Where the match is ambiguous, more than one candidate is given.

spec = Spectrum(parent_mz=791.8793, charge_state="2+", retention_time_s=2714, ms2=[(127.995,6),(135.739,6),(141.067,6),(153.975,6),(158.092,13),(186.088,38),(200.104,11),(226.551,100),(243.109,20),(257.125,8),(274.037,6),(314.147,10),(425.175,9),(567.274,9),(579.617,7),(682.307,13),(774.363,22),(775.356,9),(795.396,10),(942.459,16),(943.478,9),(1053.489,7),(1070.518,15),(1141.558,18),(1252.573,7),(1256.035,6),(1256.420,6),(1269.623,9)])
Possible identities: {"NAGAQAQFLDEQYK": "99%"}
Modified residues: none | Chemical formula: C69H103N19O24 | Mass error: +1.1 ppm | Matched intensity: 53% | Bond coverage: 9 of 13 | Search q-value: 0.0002 | Residues the ladder does not order: N1-A2, E11-K14
Peaks accounted for: {"a2": 158.09, "b2": 186.09, "int(AQ)": 200.10, "b3": 243.11, "int(GAQ)": 257.13, "b4": 314.15, "b5-NH3": 425.18, "y4": 567.27, "y5": 682.31, "y6": 795.40, "y7": 942.46, "y8-NH3": 1053.49, "y8": 1070.52, "y9": 1141.56, "y10-NH3": 1252.57, "y10": 1269.62}

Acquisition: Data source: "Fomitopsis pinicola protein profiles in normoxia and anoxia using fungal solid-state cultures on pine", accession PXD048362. The sample material stems from Fomitopsis pinicola. The peptides result from digestion with trypsin. Source instrument: Orbitrap Exploris 480.